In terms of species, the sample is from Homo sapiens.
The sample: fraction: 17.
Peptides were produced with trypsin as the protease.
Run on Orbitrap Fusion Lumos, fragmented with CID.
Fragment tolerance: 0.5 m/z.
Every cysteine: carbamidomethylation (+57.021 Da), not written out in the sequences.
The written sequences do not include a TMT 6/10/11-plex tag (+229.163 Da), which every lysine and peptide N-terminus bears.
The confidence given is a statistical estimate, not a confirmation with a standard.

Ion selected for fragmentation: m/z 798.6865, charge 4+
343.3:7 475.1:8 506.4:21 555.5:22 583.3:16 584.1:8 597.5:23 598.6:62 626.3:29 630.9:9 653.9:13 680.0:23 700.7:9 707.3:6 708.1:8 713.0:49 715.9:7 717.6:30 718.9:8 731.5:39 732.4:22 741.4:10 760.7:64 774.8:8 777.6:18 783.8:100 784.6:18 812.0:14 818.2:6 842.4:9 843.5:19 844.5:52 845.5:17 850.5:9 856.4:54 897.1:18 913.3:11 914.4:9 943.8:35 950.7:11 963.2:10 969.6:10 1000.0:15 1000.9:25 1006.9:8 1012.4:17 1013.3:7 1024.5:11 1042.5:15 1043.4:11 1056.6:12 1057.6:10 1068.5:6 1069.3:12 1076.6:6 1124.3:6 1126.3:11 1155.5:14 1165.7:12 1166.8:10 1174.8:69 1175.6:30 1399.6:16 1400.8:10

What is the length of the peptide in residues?
Peptide length = 23 residues.

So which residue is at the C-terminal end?
Arginine, i.e. R.

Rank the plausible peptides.
1) IYPQIPDHLKEPFLEATDNSHLR - near certain, 99%

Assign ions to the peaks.
343.3 b1, 506.4 b2, 597.5 b8(2+), 598.6 b11(3+), 626.3 y5, 630.9 b12(3+), 653.9 b9(2+), 680.0 b13(3+), 700.7 y12(2+), 713.0 y16(3+), 717.6 b14(3+), 731.5 b4, 732.4 b4 M+1, 741.4 y6, 760.7 b15(3+), 783.8 y18(3+), 818.2 b17(3+), 842.4 y7, 844.5 b5, 845.5 b5 M+1, 856.4 b18(3+), 897.1 b11(2+), 913.3 y8, 943.8 y14(2+), 950.7 y22(3+), 1000.0 y15(2+), 1024.5 y9-H2O, 1042.5 y9, 1043.4 y9 M+1, 1056.6 b7, 1057.6 b7 M+1, 1068.5 y16(2+), 1126.3 y17(2+), 1155.5 y10, 1165.7 y18-H2O(2+) or a8, 1174.8 y18(2+), 1399.6 y12, 1400.8 y12 M+1

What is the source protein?
Squalene monooxygenase (SQLE, Q14534), residues 364 to 386.

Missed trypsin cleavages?
Yes, 1; the enzyme did not cut after K10.

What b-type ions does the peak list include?
b1, b2, b4, b5, b7, b8, b9, b11, b12, b13, b14, b15, b17 and b18.